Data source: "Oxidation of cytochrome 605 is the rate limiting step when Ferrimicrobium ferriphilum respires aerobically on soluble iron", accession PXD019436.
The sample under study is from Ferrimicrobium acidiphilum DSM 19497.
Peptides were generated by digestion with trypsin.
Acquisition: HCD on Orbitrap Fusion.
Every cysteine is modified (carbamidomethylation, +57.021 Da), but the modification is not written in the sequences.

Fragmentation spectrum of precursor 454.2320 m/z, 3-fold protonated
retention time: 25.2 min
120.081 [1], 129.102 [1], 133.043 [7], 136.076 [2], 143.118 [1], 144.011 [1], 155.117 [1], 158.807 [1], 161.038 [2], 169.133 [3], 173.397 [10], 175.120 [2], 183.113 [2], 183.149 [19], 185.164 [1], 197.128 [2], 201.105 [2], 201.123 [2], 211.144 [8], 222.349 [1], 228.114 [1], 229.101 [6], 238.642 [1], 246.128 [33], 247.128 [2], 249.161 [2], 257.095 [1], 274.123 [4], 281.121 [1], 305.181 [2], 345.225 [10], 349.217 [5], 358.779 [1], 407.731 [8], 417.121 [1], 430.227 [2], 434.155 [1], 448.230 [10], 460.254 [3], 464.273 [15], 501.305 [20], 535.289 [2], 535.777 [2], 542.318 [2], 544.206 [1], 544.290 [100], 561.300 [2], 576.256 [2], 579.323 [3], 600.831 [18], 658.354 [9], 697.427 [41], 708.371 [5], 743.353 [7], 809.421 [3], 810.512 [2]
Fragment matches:
175.120 y1
345.225 y3
460.254 y4
561.300 y5
658.354 y6
407.731 y7^2
464.273 y8^2
544.290 y9^2
600.831 y10^2
274.123 b2
434.155 b3
535.289 y9-H2O^2
535.777 y9-NH3^2
133.043 a1
246.128 a2
448.230 p-H2O^3
430.227 internal CLR
Peptide matches:
  CICLRPTDGLR | 99%
Mods: only the fixed ones; Share of listed intensity explained: 57%; Cleavages seen: 9 of 10; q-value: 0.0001; Protein's organism: Ferrimicrobium acidiphilum; Neutral mass: 1359.674 Da